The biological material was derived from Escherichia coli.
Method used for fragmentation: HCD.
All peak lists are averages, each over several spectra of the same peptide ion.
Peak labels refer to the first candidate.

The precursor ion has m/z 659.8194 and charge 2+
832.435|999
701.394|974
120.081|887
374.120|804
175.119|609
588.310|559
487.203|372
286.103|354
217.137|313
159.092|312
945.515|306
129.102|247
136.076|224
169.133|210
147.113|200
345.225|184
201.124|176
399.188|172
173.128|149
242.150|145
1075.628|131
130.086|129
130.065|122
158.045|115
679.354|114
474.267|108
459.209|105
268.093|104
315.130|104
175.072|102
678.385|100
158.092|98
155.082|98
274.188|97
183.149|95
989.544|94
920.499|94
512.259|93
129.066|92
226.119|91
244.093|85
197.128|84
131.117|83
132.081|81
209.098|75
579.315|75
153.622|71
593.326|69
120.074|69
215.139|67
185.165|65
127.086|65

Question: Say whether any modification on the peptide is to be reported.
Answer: Yes - cyclised carbamidomethylation on C1.

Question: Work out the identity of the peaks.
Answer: 158.09: y_1-NH3; 175.12: y_1; 244.09: internal NE; 274.19: y_2; 315.13: internal NEA; 345.23: y_3; 374.12: b_3; 459.21: a_4; 474.27: y_4; 487.20: b_4; 579.32: y_10-H2O 2+; 588.31: y_5; 701.39: y_6; 832.44: y_7; 945.52: y_8

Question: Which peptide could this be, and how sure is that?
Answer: C[Pyro-carbamidomethyl]VMLMLNEAVR [99%]